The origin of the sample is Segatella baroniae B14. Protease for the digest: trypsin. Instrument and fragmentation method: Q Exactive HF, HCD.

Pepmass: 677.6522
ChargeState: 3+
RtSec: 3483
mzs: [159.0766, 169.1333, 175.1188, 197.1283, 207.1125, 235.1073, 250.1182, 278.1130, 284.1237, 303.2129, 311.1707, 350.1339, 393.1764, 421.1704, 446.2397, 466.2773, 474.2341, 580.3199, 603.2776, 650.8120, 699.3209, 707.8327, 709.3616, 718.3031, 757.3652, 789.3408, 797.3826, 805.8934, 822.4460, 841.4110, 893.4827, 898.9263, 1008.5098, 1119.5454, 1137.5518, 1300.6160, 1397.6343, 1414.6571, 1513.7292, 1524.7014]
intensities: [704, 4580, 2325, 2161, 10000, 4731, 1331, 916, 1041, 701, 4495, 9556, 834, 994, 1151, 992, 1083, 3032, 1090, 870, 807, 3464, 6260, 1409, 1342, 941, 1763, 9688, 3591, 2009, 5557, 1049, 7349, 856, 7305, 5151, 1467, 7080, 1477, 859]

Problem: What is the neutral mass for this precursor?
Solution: It is 2029.935 Da, since (m/z − 1.00728) × 3 gives that value.

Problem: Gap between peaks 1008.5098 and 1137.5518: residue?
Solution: A residue mass of 129.0426, that of glutamate (E), matches the observed gap of 129.0420.

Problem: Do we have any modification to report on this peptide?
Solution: None to report.

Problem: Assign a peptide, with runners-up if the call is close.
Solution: YADAPVNYEDAIENYKR (99%)

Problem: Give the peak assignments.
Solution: 169.1333 is int(PV-CO); 175.1188 is y1; 197.1283 is int(PV); 207.1125 is a2; 235.1073 is b2; 250.1182 is int(NY-CO); 278.1130 is int(NY); 284.1237 is int(DAP); 303.2129 is y2; 311.1707 is int(PVN); 350.1339 is b3; 393.1764 is a4; 421.1704 is b4; 466.2773 is y3; 474.2341 is int(PVNY); 580.3199 is y4; 603.2776 is int(PVNYE); 650.8120 is y10^2; 699.3209 is y11-NH3^2; 707.8327 is y11^2; 709.3616 is y5; 718.3031 is int(PVNYED); 757.3652 is y12^2; 797.3826 is y13-NH3^2; 805.8934 is y13^2; 822.4460 is y6; 841.4110 is y14^2; 893.4827 is y7; 898.9263 is y15^2; 1008.5098 is y8; 1119.5454 is y9-H2O; 1137.5518 is y9; 1300.6160 is y10; 1397.6343 is y11-NH3; 1414.6571 is y11; 1513.7292 is y12

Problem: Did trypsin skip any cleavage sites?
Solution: 1, on the C-terminal side of K16.

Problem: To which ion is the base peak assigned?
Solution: The ion a2 gives the peak at m/z 207.1125; it corresponds to the first 2 residues (YA), charge 1+, minus CO.